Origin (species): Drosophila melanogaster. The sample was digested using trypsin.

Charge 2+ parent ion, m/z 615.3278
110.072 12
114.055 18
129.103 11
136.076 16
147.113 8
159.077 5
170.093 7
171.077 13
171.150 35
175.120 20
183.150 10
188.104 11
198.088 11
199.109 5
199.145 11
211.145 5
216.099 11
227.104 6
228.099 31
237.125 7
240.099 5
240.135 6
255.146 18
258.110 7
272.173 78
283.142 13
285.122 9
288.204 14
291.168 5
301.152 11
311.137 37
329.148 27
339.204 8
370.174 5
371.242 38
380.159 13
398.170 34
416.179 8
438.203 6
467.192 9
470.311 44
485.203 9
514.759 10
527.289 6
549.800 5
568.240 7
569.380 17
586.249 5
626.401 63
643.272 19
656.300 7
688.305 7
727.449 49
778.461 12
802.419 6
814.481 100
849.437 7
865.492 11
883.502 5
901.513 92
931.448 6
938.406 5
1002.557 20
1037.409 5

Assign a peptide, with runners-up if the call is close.
[Acetyl]-ANTSSTGVVVPR
Estimated probability: 0.99
Other candidates: nothing close

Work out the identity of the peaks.
mz,ion
114.055,b1+
159.077,int(TG)
171.150,int(VV-CO)
175.120,y1+
188.104,int(NT-CO)
198.088,int(NT-H2O)
199.145,int(VV)
216.099,int(NT)
228.099,b2+
255.146,y2-NH3+
272.173,y2+
301.152,a3+
311.137,b3-H2O+
329.148,b3+
371.242,y3+
398.170,b4-H2O+
416.179,b4+
470.311,y4+
485.203,b5-H2O+
549.800,y11-H2O++
569.380,y5+
586.249,b6-H2O+
626.401,y6+
643.272,b7-H2O+
727.449,y7+
814.481,y8+
883.502,y9-H2O+
901.513,y9+
1002.557,y10+